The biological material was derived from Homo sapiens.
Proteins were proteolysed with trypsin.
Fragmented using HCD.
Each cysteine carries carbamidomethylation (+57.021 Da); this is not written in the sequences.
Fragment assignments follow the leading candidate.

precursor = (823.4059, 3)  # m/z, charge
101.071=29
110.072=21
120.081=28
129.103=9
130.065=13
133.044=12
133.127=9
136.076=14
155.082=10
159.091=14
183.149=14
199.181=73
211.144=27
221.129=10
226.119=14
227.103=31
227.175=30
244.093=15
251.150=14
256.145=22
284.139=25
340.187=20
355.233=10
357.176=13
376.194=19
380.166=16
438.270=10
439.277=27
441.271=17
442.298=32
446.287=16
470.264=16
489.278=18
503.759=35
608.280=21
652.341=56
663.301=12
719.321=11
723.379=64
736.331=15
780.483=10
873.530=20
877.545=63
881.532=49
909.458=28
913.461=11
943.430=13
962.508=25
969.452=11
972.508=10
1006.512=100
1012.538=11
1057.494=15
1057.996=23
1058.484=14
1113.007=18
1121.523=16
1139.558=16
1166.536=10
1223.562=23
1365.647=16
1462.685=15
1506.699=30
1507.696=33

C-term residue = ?
R (arginine).

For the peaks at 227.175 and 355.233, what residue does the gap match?
Gap 128.058: glutamine (Q), residue mass 128.059.

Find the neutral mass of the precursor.
A neutral mass of 2467.196 Da follows from (m/z − 1.00728) × 3.

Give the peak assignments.
376.19 = y3; 489.28 = y4; 652.34 = y5; 723.38 = y6; 909.46 = y7; 1006.51 = y8; 503.76 = y8++; 1166.54 = y9; 1223.56 = y10; 1506.70 = y12; 943.43 = y16++; 1057.49 = y18++; 1121.52 = y19++; 227.18 = b2; 355.23 = b3; 470.26 = b4; 962.51 = b9; 1462.69 = b13; 1113.01 = y19-NH3++; 199.18 = a2; 226.12 = int(QP); 244.09 = int(QD); 256.15 = int(PW-CO); 284.14 = int(PW); 357.18 = int(LQD); 380.17 = int(GGHQ); 101.07 = Imm-Q; 110.07 = Imm-H; 133.04 = Imm-C(cam); 136.08 = Imm-Y; 159.09 = Imm-W; 1058.00 = y18++ M+1; 1507.70 = y12 M+1

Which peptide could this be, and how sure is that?
1. LLQDLGGHQPWGCPWAYLSNR: 0.99

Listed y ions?
y3, y4, y5, y6, y7, y8, y9, y10, y12, y16, y18 and y19.

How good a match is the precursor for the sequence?
The m/z should be 823.4025 in theory, so the error is +4.2 ppm.

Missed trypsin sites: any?
None.